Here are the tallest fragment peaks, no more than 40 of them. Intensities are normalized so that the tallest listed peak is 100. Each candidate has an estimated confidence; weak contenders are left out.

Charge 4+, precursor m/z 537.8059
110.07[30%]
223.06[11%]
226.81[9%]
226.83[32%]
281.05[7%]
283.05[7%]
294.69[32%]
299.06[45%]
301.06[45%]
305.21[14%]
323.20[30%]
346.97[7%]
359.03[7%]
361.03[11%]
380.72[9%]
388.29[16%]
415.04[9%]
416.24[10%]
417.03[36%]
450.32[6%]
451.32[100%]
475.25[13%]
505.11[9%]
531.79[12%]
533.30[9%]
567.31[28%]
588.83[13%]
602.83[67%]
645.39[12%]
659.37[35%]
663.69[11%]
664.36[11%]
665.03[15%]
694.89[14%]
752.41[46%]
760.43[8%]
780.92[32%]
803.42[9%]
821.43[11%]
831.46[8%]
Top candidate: [TMTpro]-STGRDQLAAIADGHK[TMTpro] (prob. 0.99)
Calculated monoisotopic mass: 2147.1944 Da
Share of listed intensity explained: 61%
Cleavages seen: 9 of 14
Residues the ladder does not order: S1-Q6
Peak identities: 110.07 = immonium H, 294.69 = y2(2+), 305.21 = tag ion, 323.20 = y3(2+), 380.72 = y4(2+), 416.24 = y5(2+), 451.32 = y1, 475.25 = b6(2+), 531.79 = b7(2+), 533.30 = prec-H2O(4+), 567.31 = b8(2+), 602.83 = b9(2+), 645.39 = y3, 659.37 = b10(2+), 694.89 = b11(2+), 752.41 = b12(2+), 760.43 = y4, 780.92 = b13(2+), 831.46 = y5

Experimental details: This sample is of Bdellovibrio bacteriovorus HD100 origin. Protein cleavage by trypsin. The instrument was Orbitrap Fusion Lumos.